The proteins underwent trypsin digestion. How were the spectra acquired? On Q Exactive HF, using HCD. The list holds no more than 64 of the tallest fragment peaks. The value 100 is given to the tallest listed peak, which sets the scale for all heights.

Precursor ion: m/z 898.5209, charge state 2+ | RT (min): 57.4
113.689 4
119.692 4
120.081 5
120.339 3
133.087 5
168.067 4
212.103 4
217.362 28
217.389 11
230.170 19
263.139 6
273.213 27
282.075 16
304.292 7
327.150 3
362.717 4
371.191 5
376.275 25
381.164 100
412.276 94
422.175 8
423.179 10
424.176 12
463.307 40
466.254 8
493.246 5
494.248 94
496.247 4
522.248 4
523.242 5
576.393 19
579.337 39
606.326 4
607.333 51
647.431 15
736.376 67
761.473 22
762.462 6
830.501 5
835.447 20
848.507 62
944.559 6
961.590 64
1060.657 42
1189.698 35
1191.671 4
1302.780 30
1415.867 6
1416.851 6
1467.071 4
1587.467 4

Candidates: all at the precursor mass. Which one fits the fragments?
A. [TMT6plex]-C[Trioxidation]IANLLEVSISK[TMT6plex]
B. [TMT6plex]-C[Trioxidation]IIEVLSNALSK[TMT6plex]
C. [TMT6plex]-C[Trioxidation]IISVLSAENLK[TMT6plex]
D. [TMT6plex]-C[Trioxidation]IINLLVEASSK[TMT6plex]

B, sequence [TMT6plex]-C[Trioxidation]IIEVLSNALSK[TMT6plex]. Matched b and y ions by option: 7 for A, 16 for B, 7 for C and 8 for D.

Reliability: 0.90
Peaks accounted for: 230.170 whole tag, 376.275 y1, 381.164 b1, 463.307 y2, 466.254 a2, 494.248 b2, 576.393 y3, 579.337 a3, 607.333 b3, 647.431 y4, 736.376 b4, 761.473 y5, 830.501 y6-18, 835.447 b5, 848.507 y6, 944.559 y7-17, 961.590 y7, 1060.657 y8, 1189.698 y9, 1302.780 y10, 1415.867 y11